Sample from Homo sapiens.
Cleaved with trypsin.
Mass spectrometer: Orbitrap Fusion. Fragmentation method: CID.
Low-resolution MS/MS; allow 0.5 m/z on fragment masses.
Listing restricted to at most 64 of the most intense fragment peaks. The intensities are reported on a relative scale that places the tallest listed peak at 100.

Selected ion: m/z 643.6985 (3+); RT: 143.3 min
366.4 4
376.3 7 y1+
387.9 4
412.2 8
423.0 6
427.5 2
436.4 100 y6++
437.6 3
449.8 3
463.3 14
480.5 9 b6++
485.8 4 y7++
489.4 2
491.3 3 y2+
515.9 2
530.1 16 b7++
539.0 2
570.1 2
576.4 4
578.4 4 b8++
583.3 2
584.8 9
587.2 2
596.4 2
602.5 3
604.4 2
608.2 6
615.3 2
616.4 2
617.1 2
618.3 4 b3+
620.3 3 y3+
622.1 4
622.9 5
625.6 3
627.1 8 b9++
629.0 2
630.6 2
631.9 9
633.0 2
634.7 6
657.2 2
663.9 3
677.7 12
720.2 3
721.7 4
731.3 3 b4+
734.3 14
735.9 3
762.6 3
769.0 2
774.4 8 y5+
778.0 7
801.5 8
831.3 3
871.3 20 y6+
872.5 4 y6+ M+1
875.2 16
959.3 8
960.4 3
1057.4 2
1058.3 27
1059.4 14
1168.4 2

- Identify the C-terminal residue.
  K, lysine.

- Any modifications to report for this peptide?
  Yes, as follows: a TMT 6/10/11-plex tag on the N-terminus, oxidation on M2 and a TMT 6/10/11-plex tag on K13.

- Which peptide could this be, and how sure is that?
  [+229.1629]-IM[+15.9949]QLLDVPPGEDK[+229.1629] (99%)

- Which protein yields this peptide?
  Phenylalanine--tRNA ligase beta subunit (FARSB, Q9NSD9), residues 518 to 530.

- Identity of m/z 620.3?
  For m/z 620.3, the assignment is y3+: the last 3 residues (EDK), charge 1+.

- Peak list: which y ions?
  y1, y2, y3, y5, y6 and y7.